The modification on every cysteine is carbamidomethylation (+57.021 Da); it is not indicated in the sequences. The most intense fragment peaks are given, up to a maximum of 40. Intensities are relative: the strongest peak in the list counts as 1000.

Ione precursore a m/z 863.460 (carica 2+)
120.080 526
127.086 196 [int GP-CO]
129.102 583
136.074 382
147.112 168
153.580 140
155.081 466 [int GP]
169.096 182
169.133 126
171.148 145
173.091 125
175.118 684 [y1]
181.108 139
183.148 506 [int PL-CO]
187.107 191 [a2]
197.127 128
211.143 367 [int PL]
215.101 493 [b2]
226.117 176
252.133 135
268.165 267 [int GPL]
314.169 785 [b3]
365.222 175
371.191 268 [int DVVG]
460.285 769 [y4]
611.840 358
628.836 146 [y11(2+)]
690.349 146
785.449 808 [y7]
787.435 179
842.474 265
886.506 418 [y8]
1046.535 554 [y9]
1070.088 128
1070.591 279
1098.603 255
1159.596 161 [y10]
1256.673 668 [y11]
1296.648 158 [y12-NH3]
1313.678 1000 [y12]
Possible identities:
1. VDVVGPLCTPLDTLAR (secure, 99%)
Modifications: only the fixed ones
Formula: C75H128N20O24S
Calculated mass: 1724.9131 Da
Share of listed intensity explained: 65%
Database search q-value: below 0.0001
Order not shown by the fragments: V1-D2, P10-D12, T13-A15

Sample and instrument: Source organism: Nitrospira moscoviensis. Deep discovery proteomics of the nitrite-oxidizing bacterium Nitrospira moscoviensis grown on nitrite in a membrane bioreactor, to confirm expression of a genome-scale metabolic model. A soluble/whole-cell protein digest was split into 8 high pH reversed-phase fractions, and a membrane protein fraction was digested with five protease schemes; each was injected in duplicate. Conditions of this sample: run type: fraction series; strain: M-1; genome: NZ_CP011801.1; material: cells; medium: NOB mineral salts medium with nitrite; setting: membrane bioreactor, steady state; extract: soluble protein fraction, high pH reversed-phase fractionated; fraction: high pH fraction 6. For digestion, trypsin was used. Instrument of acquisition: Q Exactive.